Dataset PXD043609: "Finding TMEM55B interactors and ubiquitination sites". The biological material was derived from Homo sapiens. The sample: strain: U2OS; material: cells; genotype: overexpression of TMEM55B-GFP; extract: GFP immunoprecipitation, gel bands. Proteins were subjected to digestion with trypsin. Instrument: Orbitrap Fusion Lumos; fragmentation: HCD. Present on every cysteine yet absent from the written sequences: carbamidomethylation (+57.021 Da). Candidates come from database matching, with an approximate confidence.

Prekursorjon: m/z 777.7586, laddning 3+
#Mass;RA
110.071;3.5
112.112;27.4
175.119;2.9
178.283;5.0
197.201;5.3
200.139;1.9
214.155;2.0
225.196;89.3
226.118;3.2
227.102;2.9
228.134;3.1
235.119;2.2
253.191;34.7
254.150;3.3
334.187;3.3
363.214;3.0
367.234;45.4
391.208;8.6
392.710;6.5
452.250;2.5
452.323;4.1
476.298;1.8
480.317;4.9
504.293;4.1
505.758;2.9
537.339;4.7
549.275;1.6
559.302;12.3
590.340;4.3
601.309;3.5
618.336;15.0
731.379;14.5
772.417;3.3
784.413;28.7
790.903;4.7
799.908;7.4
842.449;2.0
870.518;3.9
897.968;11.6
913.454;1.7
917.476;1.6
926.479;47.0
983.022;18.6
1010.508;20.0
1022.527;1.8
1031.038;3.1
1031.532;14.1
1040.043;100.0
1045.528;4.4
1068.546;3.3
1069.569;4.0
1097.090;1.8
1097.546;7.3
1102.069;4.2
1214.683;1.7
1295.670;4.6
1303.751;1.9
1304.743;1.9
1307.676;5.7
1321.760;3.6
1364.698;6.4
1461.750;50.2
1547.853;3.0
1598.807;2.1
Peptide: (+26.02)-IINLGPVHPGPLSPEPQPMGVR - 75%; or other - 25%
What each peak is:
| m/z | ion |
|---|---|
| 175.119 | y(1) |
| 559.302 | y(5) |
| 784.413 | y(7) |
| 392.710 | y(7)^2+ |
| 913.454 | y(8) |
| 1010.508 | y(9) |
| 505.758 | y(9)^2+ |
| 1097.546 | y(10) |
| 549.275 | y(10)^2+ |
| 1307.676 | y(12) |
| 1364.698 | y(13) |
| 1461.750 | y(14) |
| 731.379 | y(14)^2+ |
| 1598.807 | y(15) |
| 799.908 | y(15)^2+ |
| 897.968 | y(17)^2+ |
| 926.479 | y(18)^2+ |
| 983.022 | y(19)^2+ |
| 1040.043 | y(20)^2+ |
| 253.191 | b(2) |
| 367.234 | b(3) |
| 480.317 | b(4) |
| 537.339 | b(5) |
| 870.518 | b(8) |
| 1321.760 | b(13) |
| 1547.853 | b(15) |
| 790.903 | y(15)-H2O^2+ |
| 917.476 | y(18)-H2O^2+ |
| 1031.038 | y(20)-H2O^2+ |
| 1031.532 | y(20)-NH3^2+ |
| 1303.751 | b(13)-H2O |
| 1304.743 | b(13)-NH3 |
| 112.112 | a(1) |
| 225.196 | a(2) |
| 452.323 | a(4) |
| 200.139 | internal IN-CO |
| 226.118 | internal PQ |
| 227.102 | internal PE |
| 228.134 | internal IN |
| 235.119 | internal HP |
| 254.150 | internal GPV |
| 334.187 | internal PVH |
| 391.208 | internal GPVH |
| 452.250 | internal PGPLS |
| 110.071 | imm H |